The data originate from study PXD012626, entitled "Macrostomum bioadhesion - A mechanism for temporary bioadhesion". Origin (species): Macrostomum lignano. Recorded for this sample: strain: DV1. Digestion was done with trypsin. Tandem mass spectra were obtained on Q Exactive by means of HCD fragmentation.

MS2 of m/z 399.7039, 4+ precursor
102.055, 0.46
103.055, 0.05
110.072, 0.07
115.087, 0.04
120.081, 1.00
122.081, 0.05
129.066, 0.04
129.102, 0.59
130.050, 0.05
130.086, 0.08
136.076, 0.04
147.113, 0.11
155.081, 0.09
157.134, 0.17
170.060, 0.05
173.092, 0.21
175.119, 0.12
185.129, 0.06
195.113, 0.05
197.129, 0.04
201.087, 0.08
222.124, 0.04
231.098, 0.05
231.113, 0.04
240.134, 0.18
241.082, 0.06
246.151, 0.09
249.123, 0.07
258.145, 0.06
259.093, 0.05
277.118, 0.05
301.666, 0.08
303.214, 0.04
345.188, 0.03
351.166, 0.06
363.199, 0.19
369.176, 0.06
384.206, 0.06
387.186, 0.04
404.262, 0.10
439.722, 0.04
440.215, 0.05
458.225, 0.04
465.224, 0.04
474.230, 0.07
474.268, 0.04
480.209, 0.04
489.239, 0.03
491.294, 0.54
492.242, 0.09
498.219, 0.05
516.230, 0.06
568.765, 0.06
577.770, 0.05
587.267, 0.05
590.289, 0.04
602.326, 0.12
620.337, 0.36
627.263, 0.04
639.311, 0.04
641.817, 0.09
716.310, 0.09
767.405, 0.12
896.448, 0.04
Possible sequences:
1) LAEKEEEFESTRK: tentative, 50%
2) IAEKEEEFESTRK: tentative, 50%
I/L variants: identical fragment masses.
Neutral mass: 1594.786 Da
Matched peaks (best match): 102.055: E immonium; 120.081: F immonium; 129.102: y1-H2O; 130.086: y1-NH3; 147.113: y1; 157.134: a2; 173.092: int AE-CO; 185.129: b2; 201.087: int AE; 231.098: int EE-CO; 240.134: int EK-H2O; 241.082: int EE-H2O; 246.151: y4²⁺; 249.123: int EF-CO; 258.145: int EK; 259.093: int EE; 277.118: int EF; 301.666: y5-H2O²⁺; 303.214: y2; 345.188: int STR; 369.176: int EKE-H2O; 384.206: y6²⁺; 387.186: int EKE; 404.262: y3; 439.722: y7-H2O²⁺; 440.215: y7-NH3²⁺; 458.225: int AEKE; 474.230: int ESTR; 474.268: y4-NH3; 491.294: y4; 516.230: int EKEE; 568.765: y9-H2O²⁺; 577.770: y9²⁺; 602.326: y5-H2O; 620.337: y5; 641.817: y10²⁺; 767.405: y6; 896.448: y7